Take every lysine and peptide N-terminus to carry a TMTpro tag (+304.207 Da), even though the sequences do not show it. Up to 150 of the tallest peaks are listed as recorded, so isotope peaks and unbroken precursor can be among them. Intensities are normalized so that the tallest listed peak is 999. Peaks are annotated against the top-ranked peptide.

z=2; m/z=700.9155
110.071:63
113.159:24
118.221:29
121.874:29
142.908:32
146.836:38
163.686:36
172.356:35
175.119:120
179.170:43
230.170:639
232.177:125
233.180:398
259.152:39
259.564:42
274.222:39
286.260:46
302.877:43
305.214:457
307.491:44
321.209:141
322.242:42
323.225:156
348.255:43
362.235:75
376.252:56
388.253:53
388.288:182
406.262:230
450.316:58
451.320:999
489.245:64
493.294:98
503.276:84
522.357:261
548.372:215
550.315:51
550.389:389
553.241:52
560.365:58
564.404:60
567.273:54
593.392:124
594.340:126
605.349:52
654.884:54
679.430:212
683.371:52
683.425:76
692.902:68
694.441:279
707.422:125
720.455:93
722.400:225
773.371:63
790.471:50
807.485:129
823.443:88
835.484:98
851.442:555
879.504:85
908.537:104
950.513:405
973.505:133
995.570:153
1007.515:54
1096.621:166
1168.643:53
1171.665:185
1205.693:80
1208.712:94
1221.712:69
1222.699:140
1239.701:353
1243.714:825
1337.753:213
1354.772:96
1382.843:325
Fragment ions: 305.214 whole tag; 406.262 b1; 451.320 y1; 493.294 b2; 550.389 y2; 594.340 b3; 679.430 y3; 722.400 b4; 807.485 y4; 823.443 a5; 851.442 b5; 908.537 y5; 950.513 b6; 995.570 y6
First choice: TSTQEVK (very strong, 99%)
Modified residues: only the fixed ones
Chemical formula: C48[13C]14H107N11[15N]4O20
Share of listed intensity explained: 36%
Bond coverage: 6 of 6
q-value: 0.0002
Protein: Low-density lipoprotein receptor-related protein 4 (Lrp4, Q8VI56)
Protein positions: 1771-1777
Order not shown by the fragments: none

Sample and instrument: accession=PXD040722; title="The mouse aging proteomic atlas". Sample origin: Mus musculus. Sample details: strain: C57BL/6J; genotype: wild type; mixed in run: ages 6, 15, 24 and 30 months. Cleavage enzyme: trypsin. Instrument used: Orbitrap Fusion Lumos.